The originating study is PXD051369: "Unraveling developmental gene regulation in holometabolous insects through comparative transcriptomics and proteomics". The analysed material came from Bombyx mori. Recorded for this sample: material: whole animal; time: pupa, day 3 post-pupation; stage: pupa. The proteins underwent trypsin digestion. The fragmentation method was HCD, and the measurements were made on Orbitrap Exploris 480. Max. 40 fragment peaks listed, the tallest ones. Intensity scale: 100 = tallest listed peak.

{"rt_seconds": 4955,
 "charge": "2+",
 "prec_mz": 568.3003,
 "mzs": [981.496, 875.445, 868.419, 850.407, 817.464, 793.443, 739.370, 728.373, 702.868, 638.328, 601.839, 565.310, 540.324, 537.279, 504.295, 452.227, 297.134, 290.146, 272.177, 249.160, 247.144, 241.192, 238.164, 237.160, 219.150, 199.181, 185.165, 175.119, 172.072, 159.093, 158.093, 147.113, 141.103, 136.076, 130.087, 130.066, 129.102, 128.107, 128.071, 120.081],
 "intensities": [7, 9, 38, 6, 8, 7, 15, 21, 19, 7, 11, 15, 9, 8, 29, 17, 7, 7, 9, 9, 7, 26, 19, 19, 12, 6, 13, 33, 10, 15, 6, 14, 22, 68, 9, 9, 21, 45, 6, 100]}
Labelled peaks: 147.113 = y_1, 817.464 = y_7, 172.072 = b_2, 129.102 = y_1-H2O, 130.087 = y_1-NH3, 120.081 = Imm-F
Proposed peptides:
1. GNFGQLMQLK, high
Mods: none; Molecular formula: C50H82N14O14S; Calculated monoisotopic mass: 1134.5856 Da; Share of listed intensity explained: 23%; Cleavages seen: 3 of 9; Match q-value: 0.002; Precursor neutral mass: 1134.586 Da; Residues the ladder does not order: G1-N2, G4-L9